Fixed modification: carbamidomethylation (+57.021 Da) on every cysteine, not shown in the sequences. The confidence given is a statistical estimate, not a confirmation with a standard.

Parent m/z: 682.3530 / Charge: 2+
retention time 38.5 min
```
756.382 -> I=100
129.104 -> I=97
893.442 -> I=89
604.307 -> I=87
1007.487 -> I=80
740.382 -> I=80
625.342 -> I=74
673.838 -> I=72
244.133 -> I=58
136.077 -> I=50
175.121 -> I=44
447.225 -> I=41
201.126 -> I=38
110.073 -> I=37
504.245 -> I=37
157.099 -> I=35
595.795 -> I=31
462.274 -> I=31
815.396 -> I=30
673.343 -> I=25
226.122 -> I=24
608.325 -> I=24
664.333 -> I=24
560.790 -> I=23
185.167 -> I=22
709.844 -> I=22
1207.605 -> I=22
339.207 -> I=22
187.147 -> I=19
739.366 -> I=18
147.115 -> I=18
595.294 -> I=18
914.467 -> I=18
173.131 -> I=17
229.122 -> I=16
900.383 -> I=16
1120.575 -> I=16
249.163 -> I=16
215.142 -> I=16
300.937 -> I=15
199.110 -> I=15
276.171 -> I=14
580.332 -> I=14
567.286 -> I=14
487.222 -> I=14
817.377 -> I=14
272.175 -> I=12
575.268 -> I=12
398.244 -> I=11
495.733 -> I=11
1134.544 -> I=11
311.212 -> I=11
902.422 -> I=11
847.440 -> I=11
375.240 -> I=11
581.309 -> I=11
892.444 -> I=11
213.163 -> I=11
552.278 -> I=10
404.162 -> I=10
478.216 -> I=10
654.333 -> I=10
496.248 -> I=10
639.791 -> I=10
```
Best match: GVSLNHMYSVTR
Est. probability: 99%
Modified residues: none; Elemental formula: C58H94N18O18S; Theoretical neutral mass: 1362.6714 Da; Error: +14.7 ppm; Explained intensity: 71%; Bond coverage: 10 of 11; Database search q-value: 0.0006; Residues whose order the peaks leave open: G1-V2
Ions assigned: 756.382 y6+, 129.104 a2+, 893.442 y7+, 604.307 y10++, 1007.487 y8+, 625.342 y5+, 673.838 precursor-NH3++, 244.133 b3+, 136.077 imm(Y), 175.121 y1+, 447.225 y7++, 201.126 int SL, 110.073 imm(H), 504.245 y8++, 157.099 b2+, 595.795 y10-NH3++, 462.274 y4+, 673.343 precursor-H2O++, 226.122 b3-H2O+, 608.325 b6+, 560.790 y9++, 1207.605 y10+, 339.207 b4-H2O+, 739.366 b7+, 595.294 b11++, 173.131 int SL-CO, 1120.575 y9+, 276.171 y2+, 580.332 a6+, 495.733 y8-NH3++, 375.240 y3+, 552.278 y9-NH3++

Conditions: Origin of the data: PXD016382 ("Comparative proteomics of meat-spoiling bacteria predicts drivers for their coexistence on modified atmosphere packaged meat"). Protein cleavage by trypsin. These are HCD spectra acquired on Q Exactive HF-X.